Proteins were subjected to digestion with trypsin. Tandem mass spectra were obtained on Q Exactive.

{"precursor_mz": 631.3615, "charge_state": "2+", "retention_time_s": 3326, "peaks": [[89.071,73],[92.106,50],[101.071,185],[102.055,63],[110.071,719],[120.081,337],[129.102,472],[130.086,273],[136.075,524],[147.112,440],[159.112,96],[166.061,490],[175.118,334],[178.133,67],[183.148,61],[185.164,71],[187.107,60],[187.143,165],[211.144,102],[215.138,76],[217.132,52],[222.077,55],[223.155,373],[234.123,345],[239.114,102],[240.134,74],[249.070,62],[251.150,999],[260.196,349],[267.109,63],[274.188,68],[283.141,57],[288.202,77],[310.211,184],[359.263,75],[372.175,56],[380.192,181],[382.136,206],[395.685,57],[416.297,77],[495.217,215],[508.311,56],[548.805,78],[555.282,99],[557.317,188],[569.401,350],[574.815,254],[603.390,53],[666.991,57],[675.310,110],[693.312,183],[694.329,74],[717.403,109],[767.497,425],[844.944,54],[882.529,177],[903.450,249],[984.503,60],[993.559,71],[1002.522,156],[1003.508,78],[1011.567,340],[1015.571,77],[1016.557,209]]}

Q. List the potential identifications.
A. LHEDPTPIVLK
Match confidence: firm, 99%

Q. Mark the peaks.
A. {"imm E": 102.055, "imm H": 110.071, "y1-H2O": 129.102, "y1-NH3": 130.086, "y1": 147.112, "PI-CO internal": 183.148, "PI internal": 211.144, "a2": 223.155, "HE-CO internal": 239.114, "b2": 251.150, "y2": 260.196, "HE internal": 267.109, "PIV internal": 310.211, "y3": 359.263, "b3": 380.192, "HED internal": 382.136, "b7^2+": 395.685, "b4": 495.217, "PTPIV internal": 508.311, "y5": 569.401, "y10^2+": 574.815, "b6-H2O": 675.310, "b6": 693.312, "y7": 767.497, "y8": 882.529, "b8": 903.450, "b9-H2O": 984.503, "y9-H2O": 993.559, "b9": 1002.522, "y9": 1011.567}

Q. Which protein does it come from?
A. Phospholipid-transporting ATPase (MEDL_10727, A0A8S3QKG6), residues 1081 to 1091; it is shared, with other genes numbering 1.

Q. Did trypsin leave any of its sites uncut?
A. No, none.

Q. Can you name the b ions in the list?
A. b2, b3, b4, b6, b7, b8 and b9.

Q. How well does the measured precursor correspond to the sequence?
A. By calculation the m/z is 631.3612, which means an error of +0.5 ppm.